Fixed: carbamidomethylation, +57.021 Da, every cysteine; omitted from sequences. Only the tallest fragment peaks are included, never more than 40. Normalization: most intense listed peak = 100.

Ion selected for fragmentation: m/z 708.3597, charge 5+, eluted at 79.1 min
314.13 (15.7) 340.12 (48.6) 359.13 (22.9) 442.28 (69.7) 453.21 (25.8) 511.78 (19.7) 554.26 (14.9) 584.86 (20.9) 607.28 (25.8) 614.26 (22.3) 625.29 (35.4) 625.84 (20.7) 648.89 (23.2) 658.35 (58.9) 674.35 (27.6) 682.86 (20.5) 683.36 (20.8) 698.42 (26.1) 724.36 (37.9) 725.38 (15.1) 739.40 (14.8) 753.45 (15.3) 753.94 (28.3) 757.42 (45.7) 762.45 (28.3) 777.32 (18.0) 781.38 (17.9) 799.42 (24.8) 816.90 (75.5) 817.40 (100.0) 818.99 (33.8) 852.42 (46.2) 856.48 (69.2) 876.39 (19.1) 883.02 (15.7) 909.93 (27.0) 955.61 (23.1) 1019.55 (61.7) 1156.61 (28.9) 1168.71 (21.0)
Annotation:
  314.13 int PDT
  340.12 b3
  442.28 y4
  453.21 b4
  511.78 b10++
  554.26 b5
  607.28 b6-H2O
  614.26 int PDTYH
  625.29 b6
  625.84 b12++
  658.35 y6
  674.35 b13-NH3++
  682.86 b13++
  724.36 b7
  739.40 b14++
  757.42 y7
  777.32 int PDTYHY
  781.38 b8
  816.90 y14++
  817.40 y14++ iso1
  852.42 y15++
  856.48 y8
  909.93 y16++
  1019.55 y9
  1156.61 y10
Ranked matches:
1. DSHLTAVGKLLDNLNQDAPDTYHYVVSEPLGR, confident, 99%
Modified residues: none
Cleavages seen: 19 of 31
Source protein: Deoxyribonuclease-1 (DNASE1, P24855)
Protein positions: 64-95
Neutral mass: 3536.762 Da

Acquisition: The sample under study is from Homo sapiens. The sample: material: urine; method: MStern blot, Q Exactive, 75 min gradient, DDA. The enzyme used for digestion was trypsin. Ion dissociation was performed by HCD.